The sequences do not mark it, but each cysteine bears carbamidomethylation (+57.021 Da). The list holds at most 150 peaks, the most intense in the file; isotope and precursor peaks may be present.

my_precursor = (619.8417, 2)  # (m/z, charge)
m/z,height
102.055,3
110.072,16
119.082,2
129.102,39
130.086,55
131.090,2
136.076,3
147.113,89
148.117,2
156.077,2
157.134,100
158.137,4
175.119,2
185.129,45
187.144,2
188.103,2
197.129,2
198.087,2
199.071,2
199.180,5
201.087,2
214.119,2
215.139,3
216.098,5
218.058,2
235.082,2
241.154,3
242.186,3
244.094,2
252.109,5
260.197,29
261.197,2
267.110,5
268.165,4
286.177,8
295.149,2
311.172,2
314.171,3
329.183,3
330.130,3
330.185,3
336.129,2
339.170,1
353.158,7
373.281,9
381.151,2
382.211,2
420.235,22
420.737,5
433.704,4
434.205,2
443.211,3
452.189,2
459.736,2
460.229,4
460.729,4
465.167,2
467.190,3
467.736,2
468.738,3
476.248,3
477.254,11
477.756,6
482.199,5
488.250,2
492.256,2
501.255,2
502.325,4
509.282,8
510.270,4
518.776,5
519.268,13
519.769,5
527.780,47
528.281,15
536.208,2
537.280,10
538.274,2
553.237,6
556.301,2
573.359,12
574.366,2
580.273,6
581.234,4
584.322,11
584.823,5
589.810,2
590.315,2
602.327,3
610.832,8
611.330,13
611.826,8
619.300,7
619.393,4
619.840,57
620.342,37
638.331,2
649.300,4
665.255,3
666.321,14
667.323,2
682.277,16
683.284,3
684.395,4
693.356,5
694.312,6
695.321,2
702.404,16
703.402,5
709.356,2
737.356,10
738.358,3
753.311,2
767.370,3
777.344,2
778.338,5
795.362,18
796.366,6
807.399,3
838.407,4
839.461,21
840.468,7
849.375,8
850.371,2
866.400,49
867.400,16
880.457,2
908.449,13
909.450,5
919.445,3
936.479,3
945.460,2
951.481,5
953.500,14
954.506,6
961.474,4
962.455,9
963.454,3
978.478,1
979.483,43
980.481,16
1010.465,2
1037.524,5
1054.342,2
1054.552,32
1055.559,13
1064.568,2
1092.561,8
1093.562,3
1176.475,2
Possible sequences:
* AITNHEAELIK 99%
Intensity explained: 83%
Bonds covered: 10 of 10
Peak labels: 102.055 -> imm E; 110.072 -> imm H; 129.102 -> y1-H2O; 130.086 -> y1-NH3; 131.090 -> y1-NH3 M+1; 147.113 -> y1; 148.117 -> y1 M+1; 157.134 -> a2; 158.137 -> a2 M+1; 185.129 -> b2; 187.144 -> internal IT-CO; 188.103 -> internal TN-CO; 197.129 -> internal IT-H2O; 198.087 -> internal TN-H2O; 201.087 -> internal EA; 215.139 -> internal IT; 216.098 -> internal TN; 242.186 -> y2-H2O; 252.109 -> internal NH; 260.197 -> y2; 261.197 -> y2 M+1; 267.110 -> internal HE; 268.165 -> b3-H2O; 286.177 -> b3; 311.172 -> internal ITN-H2O; 314.171 -> internal AEL; 329.183 -> internal ITN; 330.130 -> internal EAE; 353.158 -> internal TNH; 373.281 -> y3; 381.151 -> internal NHE; 382.211 -> b4-H2O; 420.235 -> y7++; 420.737 -> y7++ M+1; 433.704 -> b8++; 434.205 -> b8++ M+1; 443.211 -> internal EAEL; 452.189 -> internal NHEA; 467.190 -> internal HEAE; 468.738 -> y8-NH3++; 477.254 -> y8++; 477.756 -> y8++ M+1; 482.199 -> internal TNHE; 502.325 -> y4; 509.282 -> a5; 518.776 -> y9-H2O++; 519.268 -> b5-H2O; 527.780 -> y9++; 528.281 -> y9++ M+1; 537.280 -> b5; 538.274 -> b10-NH3++; 573.359 -> y5; 574.366 -> y5 M+1; 584.322 -> y10++; 584.823 -> y10++ M+1; 610.832 -> precursor-H2O++; 611.330 -> precursor-NH3++; 611.826 -> precursor-NH3++ M+1; 619.840 -> precursor++; 620.342 -> precursor++ M+1; 649.300 -> b6-NH3; 666.321 -> b6; 667.323 -> b6 M+1; 684.395 -> y6-H2O; 702.404 -> y6; 703.402 -> y6 M+1; 737.356 -> b7; 738.358 -> b7 M+1; 838.407 -> a8; 839.461 -> y7; 840.468 -> y7 M+1; 849.375 -> b8-NH3; 866.400 -> b8; 867.400 -> b8 M+1; 936.479 -> y8-NH3; 953.500 -> y8; 954.506 -> y8 M+1; 961.474 -> b9-H2O; 962.455 -> b9-NH3; 963.454 -> b9-NH3 M+1; 979.483 -> b9; 980.481 -> b9 M+1; 1037.524 -> y9-NH3; 1054.552 -> y9; 1055.559 -> y9 M+1; 1064.568 -> a10; 1092.561 -> b10; 1093.562 -> b10 M+1

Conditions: Cleavage enzyme: trypsin. Spectra from Q Exactive HF, fragmentation method HCD.